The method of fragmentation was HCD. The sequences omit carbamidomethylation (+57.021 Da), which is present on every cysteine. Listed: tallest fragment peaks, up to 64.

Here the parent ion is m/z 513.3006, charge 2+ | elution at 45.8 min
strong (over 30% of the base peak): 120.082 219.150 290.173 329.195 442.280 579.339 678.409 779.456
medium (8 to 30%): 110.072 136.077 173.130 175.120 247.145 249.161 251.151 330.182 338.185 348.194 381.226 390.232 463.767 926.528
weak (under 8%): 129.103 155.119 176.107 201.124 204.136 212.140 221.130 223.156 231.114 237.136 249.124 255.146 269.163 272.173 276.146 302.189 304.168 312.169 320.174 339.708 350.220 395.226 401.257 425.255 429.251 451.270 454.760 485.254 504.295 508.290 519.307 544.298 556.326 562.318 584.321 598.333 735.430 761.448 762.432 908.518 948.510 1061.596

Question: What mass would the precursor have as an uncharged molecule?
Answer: 1024.587 Da, calculated as (m/z − 1.00728) × 2.

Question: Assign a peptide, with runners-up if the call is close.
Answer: {"VFTVHLGPR": "99%"}

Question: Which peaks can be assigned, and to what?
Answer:
110.072  immonium H
120.082  immonium F
173.130  internal TV-CO
175.120  y_1+
201.124  internal TV
219.150  a_2+
221.130  internal FT-CO
223.156  internal HL-CO
231.114  internal FT-H2O
237.136  internal VH
247.145  b_2+
249.124  internal FT
251.151  internal HL
255.146  y_2-NH3+
272.173  y_2+
290.173  y_5++
312.169  y_3-NH3+
320.174  internal TVH-H2O
329.195  y_3+
330.182  b_3-H2O+
338.185  internal TVH
339.708  y_6++
348.194  b_3+
350.220  internal VHL
381.226  y_7-H2O++
390.232  y_7++
425.255  y_4-NH3+
429.251  b_4-H2O+
442.280  y_4+
451.270  internal TVHL
454.760  y_8-H2O++
463.767  y_8++
485.254  internal FTVH
504.295  p-H2O++
556.326  a_5+
562.318  y_5-NH3+
579.339  y_5+
584.321  b_5+
678.409  y_6+
761.448  y_7-H2O+
762.432  y_7-NH3+
779.456  y_7+
908.518  y_8-H2O+
926.528  y_8+

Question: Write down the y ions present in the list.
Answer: y1, y2, y3, y4, y5, y6, y7 and y8.

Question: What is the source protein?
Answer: Cytochrome P450 2B6 (CYP2B6, P20813), residues 65 to 73.